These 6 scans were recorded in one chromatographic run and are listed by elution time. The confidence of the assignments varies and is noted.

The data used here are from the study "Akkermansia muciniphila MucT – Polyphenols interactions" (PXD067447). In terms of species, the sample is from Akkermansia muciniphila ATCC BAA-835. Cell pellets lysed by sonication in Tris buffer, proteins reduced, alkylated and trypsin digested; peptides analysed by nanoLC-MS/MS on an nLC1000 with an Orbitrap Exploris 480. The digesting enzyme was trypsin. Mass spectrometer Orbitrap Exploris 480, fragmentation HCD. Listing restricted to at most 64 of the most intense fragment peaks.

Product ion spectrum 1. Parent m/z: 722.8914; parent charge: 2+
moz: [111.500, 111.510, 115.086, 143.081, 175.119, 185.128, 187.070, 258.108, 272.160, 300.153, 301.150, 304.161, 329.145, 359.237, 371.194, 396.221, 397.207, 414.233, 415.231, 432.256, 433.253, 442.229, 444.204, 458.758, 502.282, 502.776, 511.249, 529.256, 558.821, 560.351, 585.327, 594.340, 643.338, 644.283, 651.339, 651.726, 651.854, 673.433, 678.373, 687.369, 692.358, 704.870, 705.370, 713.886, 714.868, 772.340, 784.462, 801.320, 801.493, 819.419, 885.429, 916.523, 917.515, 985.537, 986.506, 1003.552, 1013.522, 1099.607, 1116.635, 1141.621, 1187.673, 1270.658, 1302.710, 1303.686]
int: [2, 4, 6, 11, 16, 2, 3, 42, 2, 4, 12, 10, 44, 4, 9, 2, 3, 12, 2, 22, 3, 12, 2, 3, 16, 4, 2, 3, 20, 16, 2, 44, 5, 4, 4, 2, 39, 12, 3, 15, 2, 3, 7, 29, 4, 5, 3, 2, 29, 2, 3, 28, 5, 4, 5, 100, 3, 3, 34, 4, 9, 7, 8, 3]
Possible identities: {"AADALSDQLKKER": "firm"}
Formula: C60H105N19O22
Precursor mass error: +0.1 ppm
Species: Akkermansia muciniphila
Observed mass: 1443.768 Da
Marked peaks: 115.086 a2; 143.081 b2; 175.119 y1; 185.128 internal AL; 187.070 internal AD; 258.108 b3; 272.160 internal ALS; 300.153 internal DAL; 301.150 a4; 304.161 y2; 329.145 b4; 371.194 internal ADAL; 414.233 a5; 415.231 y3-NH3; 432.256 y3; 442.229 b5; 458.758 y7^2; 502.282 y8^2; 511.249 b6-H2O; 529.256 b6; 558.821 y9^2; 560.351 y4; 594.340 y10^2; 643.338 y11-NH3^2; 644.283 b7; 651.854 y11^2; 673.433 y5; 678.373 y12-H2O^2; 687.369 y12^2; 713.886 precursor-H2O^2; 772.340 b8; 784.462 y6-NH3; 801.493 y6; 885.429 b9; 916.523 y7; 985.537 y8-H2O; 1003.552 y8; 1013.522 b10; 1099.607 y9-NH3; 1116.635 y9; 1141.621 b11; 1187.673 y10; 1270.658 b12; 1302.710 y11

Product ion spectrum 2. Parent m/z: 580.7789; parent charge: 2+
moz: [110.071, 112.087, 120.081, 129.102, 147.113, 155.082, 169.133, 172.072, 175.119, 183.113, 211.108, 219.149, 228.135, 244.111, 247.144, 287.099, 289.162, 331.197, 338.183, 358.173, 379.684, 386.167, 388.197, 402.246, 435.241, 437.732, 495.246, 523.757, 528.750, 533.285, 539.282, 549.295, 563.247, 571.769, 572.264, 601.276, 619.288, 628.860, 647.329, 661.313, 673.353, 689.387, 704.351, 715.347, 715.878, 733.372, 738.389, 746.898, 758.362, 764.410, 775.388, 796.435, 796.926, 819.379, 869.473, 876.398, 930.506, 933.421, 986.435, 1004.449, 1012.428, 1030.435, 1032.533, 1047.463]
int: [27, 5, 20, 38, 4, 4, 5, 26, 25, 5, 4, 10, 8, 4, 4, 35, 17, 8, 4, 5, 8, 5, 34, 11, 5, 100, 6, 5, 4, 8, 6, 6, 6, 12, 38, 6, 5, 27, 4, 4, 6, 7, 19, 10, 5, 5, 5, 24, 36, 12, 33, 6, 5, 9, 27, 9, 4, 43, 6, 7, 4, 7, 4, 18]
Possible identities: {"INGGDGNMIGGR": "firm"}
Formula: C45H77N17O17S
Precursor mass error: +2.4 ppm
Species: Akkermansia muciniphila
Observed mass: 1159.543 Da
Marked peaks: 112.087 immonium R-NH3; 175.119 y1; 211.108 b2-NH3; 228.135 b2; 287.099 internal DGN; 289.162 y3; 402.246 y4; 533.285 y5; 571.769 precursor-H2O^2; 572.264 precursor-NH3^2; 647.329 y6; 704.351 y7; 819.379 y8; 876.398 y9; 933.421 y10; 986.435 b11; 1030.435 y11-NH3; 1047.463 y11

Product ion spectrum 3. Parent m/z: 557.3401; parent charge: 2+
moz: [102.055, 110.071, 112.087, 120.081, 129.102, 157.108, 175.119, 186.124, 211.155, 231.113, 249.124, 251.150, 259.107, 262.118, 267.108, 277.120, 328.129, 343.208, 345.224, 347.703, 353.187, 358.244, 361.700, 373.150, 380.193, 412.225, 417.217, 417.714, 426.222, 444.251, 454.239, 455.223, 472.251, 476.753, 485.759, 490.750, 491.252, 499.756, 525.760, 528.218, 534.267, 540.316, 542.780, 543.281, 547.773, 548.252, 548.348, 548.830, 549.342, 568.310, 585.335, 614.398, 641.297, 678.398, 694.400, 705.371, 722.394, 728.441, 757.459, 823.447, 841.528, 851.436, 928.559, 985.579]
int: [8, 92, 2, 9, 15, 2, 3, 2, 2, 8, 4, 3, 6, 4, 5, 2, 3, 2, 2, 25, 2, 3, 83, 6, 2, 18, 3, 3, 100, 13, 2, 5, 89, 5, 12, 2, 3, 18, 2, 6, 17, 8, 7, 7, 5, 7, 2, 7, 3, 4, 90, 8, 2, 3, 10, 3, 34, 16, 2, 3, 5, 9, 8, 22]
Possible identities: {"KGSINGLVLGR": "good"}
Formula: C48H88N16O14
Precursor mass error: -0.8 ppm
Species: Akkermansia muciniphila
Observed mass: 1112.666 Da
Marked peaks: 112.087 immonium R-NH3; 157.108 y1-H2O; 175.119 y1; 186.124 b2; 345.224 y3; 548.830 precursor-NH3^2; 614.398 y6; 728.441 y7; 841.528 y8; 928.559 y9; 985.579 y10

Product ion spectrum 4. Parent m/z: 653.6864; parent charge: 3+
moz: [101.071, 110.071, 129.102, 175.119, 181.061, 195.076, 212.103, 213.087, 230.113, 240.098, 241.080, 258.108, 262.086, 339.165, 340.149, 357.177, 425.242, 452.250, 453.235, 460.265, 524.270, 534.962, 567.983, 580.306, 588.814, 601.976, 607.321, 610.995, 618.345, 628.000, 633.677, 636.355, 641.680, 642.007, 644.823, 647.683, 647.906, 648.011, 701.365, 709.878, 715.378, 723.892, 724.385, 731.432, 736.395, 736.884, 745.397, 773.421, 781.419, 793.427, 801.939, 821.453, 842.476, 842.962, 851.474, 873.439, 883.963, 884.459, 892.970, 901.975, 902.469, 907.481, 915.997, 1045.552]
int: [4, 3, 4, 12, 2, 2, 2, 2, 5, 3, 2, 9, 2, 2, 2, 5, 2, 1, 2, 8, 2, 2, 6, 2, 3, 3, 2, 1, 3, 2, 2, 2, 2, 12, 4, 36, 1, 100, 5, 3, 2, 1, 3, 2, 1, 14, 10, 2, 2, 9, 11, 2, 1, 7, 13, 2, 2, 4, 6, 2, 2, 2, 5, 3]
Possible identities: {"QEVIALEQERRGFVER": "firm"}
Formula: C84H139N27O27
Precursor mass error: +2.0 ppm
Species: Akkermansia muciniphila
Observed mass: 1958.037 Da
Marked peaks: 101.071 a1; 175.119 y1; 230.113 a2; 240.098 b2-H2O; 241.080 b2-NH3; 258.108 b2; 339.165 b3-H2O; 340.149 b3-NH3; 357.177 b3; 452.250 b4-H2O; 453.235 b4-NH3; 460.265 y7^2; 524.270 b5-NH3; 534.962 y13^3; 567.983 y14^3; 580.306 y9-NH3^2; 588.814 y9^2; 607.321 y5; 610.995 y15^3; 644.823 y10-NH3^2; 647.683 precursor-H2O^3; 648.011 precursor-NH3^3; 701.365 y11-NH3^2; 709.878 y11^2; 736.395 y12-H2O^2; 736.884 y12-NH3^2; 745.397 y12^2; 793.427 y13-NH3^2; 801.939 y13^2; 842.476 y14-H2O^2; 842.962 y14-NH3^2; 851.474 y14^2; 883.963 b15-H2O^2; 884.459 b15-NH3^2; 892.970 b15^2; 907.481 y15-NH3^2; 915.997 y15^2

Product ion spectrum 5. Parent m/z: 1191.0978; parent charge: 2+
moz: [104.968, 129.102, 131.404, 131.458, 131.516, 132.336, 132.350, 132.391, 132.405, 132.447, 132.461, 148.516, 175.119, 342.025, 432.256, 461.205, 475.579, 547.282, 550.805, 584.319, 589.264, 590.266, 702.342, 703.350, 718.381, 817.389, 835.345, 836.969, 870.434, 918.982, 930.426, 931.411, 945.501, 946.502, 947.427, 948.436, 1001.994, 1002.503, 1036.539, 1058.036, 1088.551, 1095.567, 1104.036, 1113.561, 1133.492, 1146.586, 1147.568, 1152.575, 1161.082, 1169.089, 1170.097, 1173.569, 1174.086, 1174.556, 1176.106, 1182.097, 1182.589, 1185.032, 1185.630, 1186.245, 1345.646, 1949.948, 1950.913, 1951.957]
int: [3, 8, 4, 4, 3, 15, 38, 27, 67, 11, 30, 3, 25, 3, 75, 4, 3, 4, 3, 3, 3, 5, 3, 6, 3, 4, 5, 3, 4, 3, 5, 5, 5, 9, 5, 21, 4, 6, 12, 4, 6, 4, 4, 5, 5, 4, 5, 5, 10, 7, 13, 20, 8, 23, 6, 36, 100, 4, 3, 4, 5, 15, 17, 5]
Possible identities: {"SYKGFYSVRQEQFLTDKER": "good"}
Formula: C107H161N29O33
Precursor mass error: -0.0 ppm
Species: Akkermansia muciniphila
Observed mass: 2380.181 Da
Marked peaks: 175.119 y1; 432.256 y3; 547.282 y4; 1001.994 y16^2; 1002.503 y16^2 isotope; 1036.539 y8; 1088.551 b9; 1104.036 b18^2; 1147.568 y18^2; 1182.097 precursor-H2O^2; 1182.589 precursor-NH3^2; 1345.646 b11; 1949.948 b16

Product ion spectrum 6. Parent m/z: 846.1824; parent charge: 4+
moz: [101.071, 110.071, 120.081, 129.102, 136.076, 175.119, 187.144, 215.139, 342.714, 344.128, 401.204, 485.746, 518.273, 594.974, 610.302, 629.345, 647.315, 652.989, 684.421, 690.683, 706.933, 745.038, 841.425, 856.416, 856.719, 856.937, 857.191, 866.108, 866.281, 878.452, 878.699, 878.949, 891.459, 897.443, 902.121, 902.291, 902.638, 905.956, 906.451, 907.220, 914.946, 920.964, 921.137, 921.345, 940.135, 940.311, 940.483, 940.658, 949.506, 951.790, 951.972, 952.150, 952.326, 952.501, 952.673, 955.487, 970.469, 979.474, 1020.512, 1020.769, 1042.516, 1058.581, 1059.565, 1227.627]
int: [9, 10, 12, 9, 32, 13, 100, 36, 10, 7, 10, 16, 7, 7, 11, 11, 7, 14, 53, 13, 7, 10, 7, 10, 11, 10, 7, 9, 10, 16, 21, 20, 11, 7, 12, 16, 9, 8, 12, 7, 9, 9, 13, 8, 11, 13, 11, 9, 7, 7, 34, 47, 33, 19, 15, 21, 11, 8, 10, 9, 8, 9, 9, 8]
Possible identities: {"REMLVPDAYEGHGQKVVPMDAGCTIPWRLI": "tentative"}
Observed mass: 3380.700 Da
Marked peaks: 101.071 immonium Q; 110.071 immonium H; 136.076 immonium Y; 342.714 y5^2; 344.128 internal PMD; 629.345 b5; 684.421 y5; 841.425 b7; 856.416 b15^2; 897.443 b16-NH3^2; 905.956 b16^2; 906.451 b16^2 isotope; 955.487 b17^2; 1058.581 y9; 1227.627 y11-NH3